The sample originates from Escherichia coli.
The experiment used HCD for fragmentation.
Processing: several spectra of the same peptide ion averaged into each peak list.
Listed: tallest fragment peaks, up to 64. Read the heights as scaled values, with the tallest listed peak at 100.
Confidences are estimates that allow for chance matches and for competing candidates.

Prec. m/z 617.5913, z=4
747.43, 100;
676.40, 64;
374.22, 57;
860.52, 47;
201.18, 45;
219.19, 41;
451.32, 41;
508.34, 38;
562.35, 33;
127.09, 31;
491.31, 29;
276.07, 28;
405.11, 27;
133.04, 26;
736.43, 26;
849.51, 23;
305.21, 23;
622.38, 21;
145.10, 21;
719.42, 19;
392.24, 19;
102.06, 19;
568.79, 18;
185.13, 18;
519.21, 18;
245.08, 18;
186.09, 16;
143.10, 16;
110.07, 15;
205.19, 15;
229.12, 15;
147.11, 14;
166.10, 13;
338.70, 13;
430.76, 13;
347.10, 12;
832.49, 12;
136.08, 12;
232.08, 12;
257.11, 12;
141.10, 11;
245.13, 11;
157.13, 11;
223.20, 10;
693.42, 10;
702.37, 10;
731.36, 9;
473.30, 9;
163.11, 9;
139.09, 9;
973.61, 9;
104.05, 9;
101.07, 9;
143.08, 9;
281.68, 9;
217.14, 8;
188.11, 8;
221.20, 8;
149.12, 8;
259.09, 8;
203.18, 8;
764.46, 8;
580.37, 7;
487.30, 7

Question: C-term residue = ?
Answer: K = lysine.

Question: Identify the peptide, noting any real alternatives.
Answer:
1. [+304.2054]-SVANAIIAAC[+57.0215]DEVLNNGK[+304.2054] (0.99)

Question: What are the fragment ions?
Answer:
- 451.32: y1
- 508.34: y2
- 622.38: y3
- 736.43: y4
- 849.51: y5
- 392.24: b1
- 491.31: b2
- 562.35: b3
- 676.40: b4
- 747.43: b5
- 860.52: b6
- 973.61: b7
- 832.49: y5-NH3
- 473.30: b2-H2O
- 347.10: int. AC[+57.0215]D
- 405.11: int. C[+57.0215]DE
- 102.06: imm(E)
- 133.04: imm(C(cam))
- 305.21: tag ion